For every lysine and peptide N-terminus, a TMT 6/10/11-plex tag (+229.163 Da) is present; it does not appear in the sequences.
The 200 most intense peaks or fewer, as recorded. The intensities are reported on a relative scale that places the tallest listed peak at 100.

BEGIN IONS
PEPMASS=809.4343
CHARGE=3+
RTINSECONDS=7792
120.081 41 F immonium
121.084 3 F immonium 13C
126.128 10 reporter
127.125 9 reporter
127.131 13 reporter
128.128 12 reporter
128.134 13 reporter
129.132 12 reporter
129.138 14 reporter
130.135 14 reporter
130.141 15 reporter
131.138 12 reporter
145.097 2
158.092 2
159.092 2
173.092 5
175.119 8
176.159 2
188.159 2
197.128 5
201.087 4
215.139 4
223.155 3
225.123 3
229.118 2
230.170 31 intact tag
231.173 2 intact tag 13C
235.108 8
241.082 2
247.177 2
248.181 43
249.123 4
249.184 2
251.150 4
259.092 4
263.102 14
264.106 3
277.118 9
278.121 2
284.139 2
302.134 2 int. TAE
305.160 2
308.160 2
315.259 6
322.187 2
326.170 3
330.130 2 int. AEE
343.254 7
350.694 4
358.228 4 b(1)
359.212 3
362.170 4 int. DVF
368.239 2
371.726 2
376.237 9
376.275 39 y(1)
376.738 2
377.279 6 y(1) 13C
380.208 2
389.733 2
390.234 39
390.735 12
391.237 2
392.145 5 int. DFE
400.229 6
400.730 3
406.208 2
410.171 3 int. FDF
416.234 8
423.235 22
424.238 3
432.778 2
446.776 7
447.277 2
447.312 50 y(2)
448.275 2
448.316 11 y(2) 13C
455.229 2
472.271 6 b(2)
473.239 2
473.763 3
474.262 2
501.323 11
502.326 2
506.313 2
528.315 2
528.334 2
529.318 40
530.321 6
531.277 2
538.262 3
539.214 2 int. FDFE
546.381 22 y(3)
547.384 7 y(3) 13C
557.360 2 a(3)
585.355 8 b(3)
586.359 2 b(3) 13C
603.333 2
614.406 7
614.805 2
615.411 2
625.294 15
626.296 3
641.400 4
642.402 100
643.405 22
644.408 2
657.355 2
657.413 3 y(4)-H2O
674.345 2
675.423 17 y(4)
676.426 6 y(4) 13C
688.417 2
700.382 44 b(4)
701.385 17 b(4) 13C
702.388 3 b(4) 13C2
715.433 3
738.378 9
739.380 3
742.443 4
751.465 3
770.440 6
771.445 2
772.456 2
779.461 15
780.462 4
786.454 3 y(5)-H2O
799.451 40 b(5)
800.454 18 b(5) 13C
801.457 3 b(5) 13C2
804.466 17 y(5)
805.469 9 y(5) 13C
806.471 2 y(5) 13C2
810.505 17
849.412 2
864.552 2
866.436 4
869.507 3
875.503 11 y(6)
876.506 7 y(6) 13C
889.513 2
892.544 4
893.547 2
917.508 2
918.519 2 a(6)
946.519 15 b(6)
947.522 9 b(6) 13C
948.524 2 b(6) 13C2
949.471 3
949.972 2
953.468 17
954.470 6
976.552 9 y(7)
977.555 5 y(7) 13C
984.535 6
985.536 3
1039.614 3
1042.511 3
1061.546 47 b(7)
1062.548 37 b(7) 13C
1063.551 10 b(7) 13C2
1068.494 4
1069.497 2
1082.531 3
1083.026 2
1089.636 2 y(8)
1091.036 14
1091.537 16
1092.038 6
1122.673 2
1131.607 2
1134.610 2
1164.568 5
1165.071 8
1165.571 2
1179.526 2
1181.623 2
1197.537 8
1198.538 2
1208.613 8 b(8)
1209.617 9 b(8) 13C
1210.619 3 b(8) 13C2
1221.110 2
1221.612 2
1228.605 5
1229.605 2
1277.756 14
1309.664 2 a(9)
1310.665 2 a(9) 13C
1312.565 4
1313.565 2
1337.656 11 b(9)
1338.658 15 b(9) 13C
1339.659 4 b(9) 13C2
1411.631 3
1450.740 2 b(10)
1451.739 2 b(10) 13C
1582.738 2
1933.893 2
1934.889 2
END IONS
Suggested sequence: QNLDVFDFELTAEEVAK
Reliability: 0.99
Alternative assignments: nothing close
Mods: only the fixed ones
Chemical formula: C104[13C]8H174N22[15N]2O35
Theoretical neutral mass: 2425.2783 Da
Cleavages seen: 16 of 16
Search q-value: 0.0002
Precursor neutral mass: 2425.281 Da
Residues whose order the peaks leave open: none

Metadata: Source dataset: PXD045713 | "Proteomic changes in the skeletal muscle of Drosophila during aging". Biological source: Drosophila melanogaster. The sample: run type: fraction series; strain: w1118; material: thorax (skeletal muscle), male; mixed conditions: age 1 week and 8 weeks; fraction: 12. The proteins had been digested by trypsin. Instrument used: Orbitrap Fusion. Fragmentation used: HCD.